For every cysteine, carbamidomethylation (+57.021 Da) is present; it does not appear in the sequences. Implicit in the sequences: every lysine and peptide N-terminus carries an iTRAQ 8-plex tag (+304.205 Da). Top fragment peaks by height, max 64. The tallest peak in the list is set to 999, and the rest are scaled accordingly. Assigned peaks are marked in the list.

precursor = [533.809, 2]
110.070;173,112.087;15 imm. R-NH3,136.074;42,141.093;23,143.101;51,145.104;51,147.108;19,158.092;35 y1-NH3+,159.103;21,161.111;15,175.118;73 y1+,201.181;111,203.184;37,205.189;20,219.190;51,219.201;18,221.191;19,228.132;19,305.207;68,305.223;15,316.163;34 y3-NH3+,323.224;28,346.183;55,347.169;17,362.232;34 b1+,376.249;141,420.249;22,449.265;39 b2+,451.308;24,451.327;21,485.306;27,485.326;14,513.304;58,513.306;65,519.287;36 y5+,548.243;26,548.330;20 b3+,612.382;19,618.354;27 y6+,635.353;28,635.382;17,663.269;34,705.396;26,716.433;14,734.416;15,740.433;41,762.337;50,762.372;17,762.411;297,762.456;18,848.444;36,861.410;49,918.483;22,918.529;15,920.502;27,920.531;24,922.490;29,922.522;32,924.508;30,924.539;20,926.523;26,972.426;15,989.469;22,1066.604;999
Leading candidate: GSVSVTGR (prob. 90%)
Molecular formula: C37[13C]7H79N14[15N]O15 | Monoisotopic mass: 1065.6085 Da | Backbone bonds with an ion: 4 of 7 | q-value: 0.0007 | Species: Arachis hypogaea | Neutral mass: 1065.603 Da
Probable second peptide in the scan: AHVQVVDSNGDR, 3+, precursor 534.28. Ions: y3+ 347.169, b2+ 513.306, y5+ 548.243, y6+ 663.269, b4+ 740.433, y7+ 762.337

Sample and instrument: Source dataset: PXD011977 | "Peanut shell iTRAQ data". Sample: Arachis hypogaea. The sample: run type: fraction series; material: shell; extract: high-pH reversed-phase peptide fraction; itraq channels: mixed treatment conditions. Digestion of the proteins employed trypsin. Which instrument? TripleTOF 5600.